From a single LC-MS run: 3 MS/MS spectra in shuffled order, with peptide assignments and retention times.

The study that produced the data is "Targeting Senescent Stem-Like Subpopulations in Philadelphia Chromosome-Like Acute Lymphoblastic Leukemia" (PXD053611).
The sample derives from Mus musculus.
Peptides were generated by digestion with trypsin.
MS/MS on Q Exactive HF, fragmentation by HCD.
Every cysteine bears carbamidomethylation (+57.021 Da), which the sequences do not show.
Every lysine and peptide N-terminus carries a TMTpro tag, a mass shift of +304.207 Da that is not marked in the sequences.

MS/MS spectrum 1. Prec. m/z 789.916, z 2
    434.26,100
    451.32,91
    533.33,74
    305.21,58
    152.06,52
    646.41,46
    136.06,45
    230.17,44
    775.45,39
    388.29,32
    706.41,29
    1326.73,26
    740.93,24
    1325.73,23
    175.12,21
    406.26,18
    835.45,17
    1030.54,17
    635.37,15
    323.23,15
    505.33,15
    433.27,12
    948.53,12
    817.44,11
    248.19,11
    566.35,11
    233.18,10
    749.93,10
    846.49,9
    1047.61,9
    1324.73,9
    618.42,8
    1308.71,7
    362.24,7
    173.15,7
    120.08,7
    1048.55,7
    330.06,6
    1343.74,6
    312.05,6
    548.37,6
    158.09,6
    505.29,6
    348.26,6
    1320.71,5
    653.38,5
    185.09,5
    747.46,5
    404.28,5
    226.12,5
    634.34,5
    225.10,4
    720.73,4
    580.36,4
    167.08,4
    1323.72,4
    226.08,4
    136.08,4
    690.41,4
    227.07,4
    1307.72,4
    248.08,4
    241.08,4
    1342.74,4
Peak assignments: 434.26 is b1, 451.32 is y1, 533.33 is b2, 305.21 is cleaved tag, 646.41 is b3, 775.45 is b4, 706.41 is y4-H3PO4, 740.93 is p-H3PO4++, 406.26 is a1, 835.45 is y5-H3PO4, 1030.54 is b7-H3PO4, 635.37 is y3-H3PO4, 505.33 is a2, 948.53 is y6-H3PO4, 566.35 is y2, 846.49 is b5, 1047.61 is y7-H3PO4, 618.42 is a3, 747.46 is a4
Top hit: EVIEAS[Phospho]DK (99%)
tR = 46.6 min

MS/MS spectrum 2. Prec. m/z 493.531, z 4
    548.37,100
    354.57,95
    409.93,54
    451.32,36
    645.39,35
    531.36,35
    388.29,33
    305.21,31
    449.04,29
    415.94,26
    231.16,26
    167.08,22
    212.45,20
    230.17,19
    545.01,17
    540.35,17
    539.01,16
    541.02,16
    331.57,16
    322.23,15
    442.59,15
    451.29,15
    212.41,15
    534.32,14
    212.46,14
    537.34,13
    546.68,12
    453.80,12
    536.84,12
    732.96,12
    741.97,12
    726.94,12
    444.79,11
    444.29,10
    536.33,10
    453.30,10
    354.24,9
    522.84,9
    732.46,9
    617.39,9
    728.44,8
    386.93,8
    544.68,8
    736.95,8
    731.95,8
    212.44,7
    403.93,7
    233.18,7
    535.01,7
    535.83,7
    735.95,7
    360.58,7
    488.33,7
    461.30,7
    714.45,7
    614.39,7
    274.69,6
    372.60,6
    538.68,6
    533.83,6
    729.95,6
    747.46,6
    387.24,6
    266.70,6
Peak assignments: 548.37 is y2, 451.32 is y1, 531.36 is b4-H3PO4++, 305.21 is cleaved tag, 231.16 is b1++, 331.57 is b3+++, 617.39 is y3-H3PO4, 488.33 is b3-NH3++, 714.45 is y4-H3PO4, 274.69 is y2++, 387.24 is b4+++
Top hit: RVKS[Phospho]PS[Phospho]PK (99%)
tR = 27.4 min

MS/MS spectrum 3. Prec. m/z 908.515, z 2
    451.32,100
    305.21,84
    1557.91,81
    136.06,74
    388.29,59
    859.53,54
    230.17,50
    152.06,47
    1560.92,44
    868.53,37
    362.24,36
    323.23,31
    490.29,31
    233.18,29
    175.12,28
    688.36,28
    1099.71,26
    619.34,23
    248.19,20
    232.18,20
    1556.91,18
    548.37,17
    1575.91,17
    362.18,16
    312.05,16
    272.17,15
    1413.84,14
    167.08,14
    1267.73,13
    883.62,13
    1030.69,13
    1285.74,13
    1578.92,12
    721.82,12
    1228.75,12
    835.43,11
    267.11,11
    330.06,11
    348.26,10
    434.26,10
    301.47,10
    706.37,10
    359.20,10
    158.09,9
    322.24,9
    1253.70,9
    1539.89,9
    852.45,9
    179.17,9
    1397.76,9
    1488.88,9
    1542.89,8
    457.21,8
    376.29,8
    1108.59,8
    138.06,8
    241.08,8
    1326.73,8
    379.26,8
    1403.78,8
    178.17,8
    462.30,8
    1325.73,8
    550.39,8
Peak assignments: 451.32 is y1, 305.21 is cleaved tag, 859.53 is p-H3PO4++, 362.24 is b1, 490.29 is b2, 688.36 is b4-H3PO4, 1099.71 is y4-H3PO4, 619.34 is b3, 1267.73 is b6-H3PO4, 883.62 is y2, 1030.69 is y3, 1228.75 is y5-H3PO4, 835.43 is b5-H3PO4, 1326.73 is y5, 462.30 is a2
Top hit: GQES[Phospho]FKK (99%)
tR = 38.2 min